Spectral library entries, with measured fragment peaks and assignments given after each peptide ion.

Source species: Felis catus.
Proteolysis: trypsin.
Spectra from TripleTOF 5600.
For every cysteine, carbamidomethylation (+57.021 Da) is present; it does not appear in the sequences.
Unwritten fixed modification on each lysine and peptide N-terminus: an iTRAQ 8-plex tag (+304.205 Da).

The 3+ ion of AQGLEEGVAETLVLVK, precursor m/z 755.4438
[989.515, 100] b7|[451.313, 99] y1|[1088.557, 66]|[989.541, 66]|[550.383, 63] y2|
[803.459, 55] b5|[201.184, 51]|[663.474, 46] y3|[284.125, 44]|[989.473, 43]|
[674.409, 43] b4|[561.329, 40] b3|[762.540, 39] y4|[1088.589, 39] b8|[376.245, 37] b1|
[136.076, 35]|[219.193, 33]|[205.190, 29]|[1088.626, 27]|[203.184, 26]|
[504.311, 26] b2|[223.203, 24]|[201.086, 24]|[305.215, 23] intact tag|[674.432, 23]|
[495.268, 22]|[129.103, 22]|[451.339, 21]|[932.506, 21] b6|[175.119, 21]|
[213.090, 20]|[1159.609, 19] b9|[452.283, 19]|[143.110, 19]|[504.293, 19]|
[147.111, 19]|[1371.686, 18]|[664.458, 17]|[221.195, 17]|[452.309, 17]|
[305.202, 17]|[145.099, 16]|[1088.605, 16]|[1159.656, 15]|[1371.722, 14] b11-H2O|
[185.166, 14]|[316.117, 13]|[139.087, 13]|[401.284, 13]|[259.094, 13]|
[110.072, 13]|[141.093, 12]|[418.288, 12]|[663.448, 12]|[646.423, 12]|
[933.471, 12]|[213.161, 12]|[195.078, 11]|[804.445, 11]|[1058.590, 11]|
[143.097, 11]|[548.378, 11]|[1389.686, 11]|[159.092, 11]
Estimated confidence: high

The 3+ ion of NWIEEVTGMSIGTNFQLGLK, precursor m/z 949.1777
[976.507, 100] b5|[718.414, 70] b3|[621.415, 69] y3|[605.331, 67] b2|[451.304, 63]|
[419.252, 58] b1|[847.453, 52] b4|[451.323, 47] y1|[976.466, 43]|[734.514, 39] y4|
[1075.546, 37] b6|[201.184, 35]|[136.077, 31]|[977.485, 28]|[621.436, 28]|
[1233.611, 26]|[1075.594, 26]|[219.192, 25]|[1233.657, 25] b8|[847.486, 25]|
[1433.687, 24] b10-H2O|[577.331, 24] a2|[203.184, 23]|[147.111, 20]|[201.124, 20]|
[1433.727, 20]|[305.212, 19] intact tag|[734.491, 19]|[564.399, 17] y2|[175.119, 17]|
[129.103, 17]|[205.190, 17]|[215.139, 16]|[1075.527, 16]|[1176.628, 16] b7|
[690.412, 15] a3|[145.104, 15]|[243.135, 15]|[844.553, 15]|[605.299, 15]|
[141.095, 13]|[229.123, 13]|[845.531, 12] y5-NH3|[255.108, 12]|[159.076, 12] internal-TG|
[183.112, 12]|[259.090, 12] internal-EE|[173.130, 12]|[363.162, 12] internal-TNF|[577.361, 12]|
[1076.583, 11]|[1177.607, 11]|[221.193, 11]|[110.071, 11]|[718.379, 11]|
[207.114, 11]|[1215.646, 11] b8-H2O|[1364.648, 11]|[1009.617, 11] y6|[1215.604, 11]|
[159.092, 10] imm. W|[1364.709, 10] b9|[1176.564, 10]|[143.106, 10]
Estimated confidence: high

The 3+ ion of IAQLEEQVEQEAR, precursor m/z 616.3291
[418.294, 100] b1|[632.297, 70] y5|[489.331, 59] b2|[731.357, 45] y6|[305.210, 30] intact tag|
[246.157, 30] y2|[175.121, 28] y1|[503.258, 27] y4|[730.472, 26] b4|[240.099, 26]|
[988.447, 25]|[451.316, 23]|[201.184, 18]|[258.110, 17]|[136.076, 16]|
[219.195, 15]|[859.423, 15] y7|[143.104, 15]|[241.082, 14] internal-EE-H2O|[859.521, 14] b5|
[145.104, 14]|[842.388, 13] y7-NH3|[988.479, 13] y8|[420.238, 12]|[390.298, 12] a1|
[589.395, 12] a3|[369.139, 12]|[102.056, 12]|[159.090, 12]|[859.492, 12]|
[988.502, 11]|[200.106, 11]|[506.350, 11]|[687.398, 10]|[141.094, 10]|
[243.134, 10] internal-LE|[988.543, 10] b6|[375.196, 10] y3|[129.067, 9]|[970.456, 9] y8-H2O|
[183.113, 9]|[614.282, 9] y5-H2O|[203.183, 8]|[1117.528, 8] y9|[101.073, 8]|
[226.122, 8]|[859.387, 8]|[212.104, 8]|[139.088, 7]|[486.223, 7] y4-NH3|
[732.383, 7]|[158.091, 7] y1-NH3|[205.192, 7]|[339.170, 7]|[259.094, 7] internal-EE|
[149.118, 7]|[842.427, 7]|[417.296, 7]|[147.112, 7]|[304.224, 7]|
[357.180, 6] y6-H2O^2|[215.140, 6] internal-LE-CO|[1117.493, 6]|[533.323, 6]
Estimated confidence: high